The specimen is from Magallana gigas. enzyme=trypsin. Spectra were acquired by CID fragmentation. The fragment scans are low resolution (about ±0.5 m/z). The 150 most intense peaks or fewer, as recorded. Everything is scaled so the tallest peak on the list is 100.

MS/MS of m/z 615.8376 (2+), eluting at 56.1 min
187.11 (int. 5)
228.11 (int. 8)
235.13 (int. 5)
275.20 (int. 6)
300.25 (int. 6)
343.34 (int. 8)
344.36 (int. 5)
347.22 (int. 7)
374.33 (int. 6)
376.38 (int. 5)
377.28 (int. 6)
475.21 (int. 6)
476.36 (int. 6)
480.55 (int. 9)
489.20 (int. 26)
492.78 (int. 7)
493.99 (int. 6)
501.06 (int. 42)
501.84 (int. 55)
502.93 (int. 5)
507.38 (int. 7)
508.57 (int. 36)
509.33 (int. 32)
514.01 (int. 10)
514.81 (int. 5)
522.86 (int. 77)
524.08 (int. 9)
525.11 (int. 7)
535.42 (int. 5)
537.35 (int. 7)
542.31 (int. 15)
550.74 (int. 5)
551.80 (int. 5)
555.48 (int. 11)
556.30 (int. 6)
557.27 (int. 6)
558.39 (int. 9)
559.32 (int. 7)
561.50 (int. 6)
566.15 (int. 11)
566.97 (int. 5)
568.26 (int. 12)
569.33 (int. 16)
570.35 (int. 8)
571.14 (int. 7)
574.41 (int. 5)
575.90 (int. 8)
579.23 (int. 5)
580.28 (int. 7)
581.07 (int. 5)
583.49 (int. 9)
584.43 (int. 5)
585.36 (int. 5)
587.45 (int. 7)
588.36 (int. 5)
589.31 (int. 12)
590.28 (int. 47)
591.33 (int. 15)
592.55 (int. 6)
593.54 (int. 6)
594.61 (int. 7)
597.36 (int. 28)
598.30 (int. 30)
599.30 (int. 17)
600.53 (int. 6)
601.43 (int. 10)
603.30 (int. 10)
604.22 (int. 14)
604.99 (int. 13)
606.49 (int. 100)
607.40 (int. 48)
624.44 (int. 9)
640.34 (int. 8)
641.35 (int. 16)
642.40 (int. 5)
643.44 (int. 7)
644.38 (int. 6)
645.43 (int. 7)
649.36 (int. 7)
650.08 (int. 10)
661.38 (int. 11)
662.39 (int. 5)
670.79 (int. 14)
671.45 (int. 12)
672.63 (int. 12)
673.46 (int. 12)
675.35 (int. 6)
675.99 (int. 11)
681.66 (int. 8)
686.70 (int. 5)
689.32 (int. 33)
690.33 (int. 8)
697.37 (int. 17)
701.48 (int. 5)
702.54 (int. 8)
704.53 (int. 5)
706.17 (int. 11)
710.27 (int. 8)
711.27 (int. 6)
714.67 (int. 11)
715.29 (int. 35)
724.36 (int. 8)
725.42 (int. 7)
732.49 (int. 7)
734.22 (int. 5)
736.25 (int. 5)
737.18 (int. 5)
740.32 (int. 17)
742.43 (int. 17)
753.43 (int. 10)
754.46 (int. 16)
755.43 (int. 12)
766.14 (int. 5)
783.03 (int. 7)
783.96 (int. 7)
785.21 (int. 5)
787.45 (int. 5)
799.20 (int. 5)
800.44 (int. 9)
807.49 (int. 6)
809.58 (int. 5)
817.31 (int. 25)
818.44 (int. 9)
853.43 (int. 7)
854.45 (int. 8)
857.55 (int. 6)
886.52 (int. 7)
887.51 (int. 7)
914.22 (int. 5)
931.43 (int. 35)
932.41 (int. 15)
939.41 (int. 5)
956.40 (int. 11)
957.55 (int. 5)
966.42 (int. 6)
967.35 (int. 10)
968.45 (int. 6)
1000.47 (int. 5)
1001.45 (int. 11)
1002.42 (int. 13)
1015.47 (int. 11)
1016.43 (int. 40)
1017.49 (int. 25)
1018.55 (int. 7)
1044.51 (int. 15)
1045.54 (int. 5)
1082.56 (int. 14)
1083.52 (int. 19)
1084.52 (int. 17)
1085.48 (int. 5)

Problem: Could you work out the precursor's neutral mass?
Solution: 1229.661 Da [(m/z − 1.00728) × 2].

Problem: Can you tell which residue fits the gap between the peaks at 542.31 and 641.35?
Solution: Subtraction gives 99.04, which matches the residue mass of valine (V) (99.07).

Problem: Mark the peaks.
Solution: 275.20: y2 +QK, 374.33: y3 +V, 489.20: y4 +D, 590.28: y5 +T, 689.32: y6 +V, 817.31: y7 +Q, 931.43: y8 +N, 1044.51: y9 +I, 522.86: y9²⁺, 187.11: b2 +SV, 542.31: b5 +INQ, 641.35: b6 +V, 742.43: b7 +T, 956.40: b9 +DV, 724.36: b7-H2O, 939.41: b9-NH3, 606.49: prec-H2O²⁺, 591.33: y5+i, 642.40: b6+i, 690.33: y6+i, 818.44: y7+i, 932.41: y8+i, 957.55: b9+i, 1045.54: y9+i

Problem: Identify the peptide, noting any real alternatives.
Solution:
1. SVINQVTDVQK: 99%

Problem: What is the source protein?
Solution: JNK-interacting protein 1 (CGI_10025156, K1Q453), residues 612 to 622; the same sequence is also encoded elsewhere (other genes: 5).